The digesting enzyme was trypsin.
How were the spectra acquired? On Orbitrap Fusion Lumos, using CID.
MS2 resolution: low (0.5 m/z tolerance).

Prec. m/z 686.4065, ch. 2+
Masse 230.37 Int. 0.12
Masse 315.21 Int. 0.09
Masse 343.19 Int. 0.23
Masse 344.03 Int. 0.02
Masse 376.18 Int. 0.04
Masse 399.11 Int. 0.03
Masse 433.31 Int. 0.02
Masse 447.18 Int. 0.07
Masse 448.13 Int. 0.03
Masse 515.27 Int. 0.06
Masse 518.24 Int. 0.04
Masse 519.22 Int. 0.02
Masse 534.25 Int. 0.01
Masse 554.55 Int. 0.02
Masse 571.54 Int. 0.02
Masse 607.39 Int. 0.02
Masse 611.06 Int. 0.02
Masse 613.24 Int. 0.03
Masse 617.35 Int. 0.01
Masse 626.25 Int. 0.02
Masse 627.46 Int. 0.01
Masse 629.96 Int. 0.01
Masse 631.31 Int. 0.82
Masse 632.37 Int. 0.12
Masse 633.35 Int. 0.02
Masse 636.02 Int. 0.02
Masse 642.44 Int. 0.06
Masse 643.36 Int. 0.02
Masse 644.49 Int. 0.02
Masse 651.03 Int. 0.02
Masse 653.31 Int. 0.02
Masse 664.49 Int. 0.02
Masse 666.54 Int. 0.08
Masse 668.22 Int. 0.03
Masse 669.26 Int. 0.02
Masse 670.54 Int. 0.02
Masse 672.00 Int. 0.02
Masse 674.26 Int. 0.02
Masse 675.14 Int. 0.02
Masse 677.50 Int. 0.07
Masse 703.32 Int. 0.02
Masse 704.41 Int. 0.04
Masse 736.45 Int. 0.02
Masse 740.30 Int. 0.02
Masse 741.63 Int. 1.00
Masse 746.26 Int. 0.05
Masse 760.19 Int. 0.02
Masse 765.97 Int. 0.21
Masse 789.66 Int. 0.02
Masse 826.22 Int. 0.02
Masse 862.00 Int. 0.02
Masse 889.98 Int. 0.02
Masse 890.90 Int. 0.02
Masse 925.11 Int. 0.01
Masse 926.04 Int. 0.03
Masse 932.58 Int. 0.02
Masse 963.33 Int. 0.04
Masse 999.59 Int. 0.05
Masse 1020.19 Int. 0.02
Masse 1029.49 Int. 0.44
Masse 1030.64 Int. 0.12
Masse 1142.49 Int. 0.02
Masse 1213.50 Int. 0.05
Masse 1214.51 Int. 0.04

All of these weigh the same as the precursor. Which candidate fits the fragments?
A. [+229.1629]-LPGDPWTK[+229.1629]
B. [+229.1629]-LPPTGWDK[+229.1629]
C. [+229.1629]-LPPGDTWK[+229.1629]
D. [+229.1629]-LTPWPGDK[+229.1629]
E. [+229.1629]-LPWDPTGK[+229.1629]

Which one? E, [+229.1629]-LPWDPTGK[+229.1629]. Matched b and y ions stand at 6 for A, 6 for B, 5 for C, 4 for D and 11 for E.

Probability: 99%
Peaks accounted for: 315.21 a1 | 343.19 b1 | 376.18 y1 | 433.31 y2 | 515.27 y7^2+ | 534.25 y3 | 613.24 y4-H2O | 626.25 b3 | 631.31 y4 | 632.37 y4 isotope | 677.50 precursor-H2O^2+ | 746.26 y5 | 1029.49 y7 | 1030.64 y7 isotope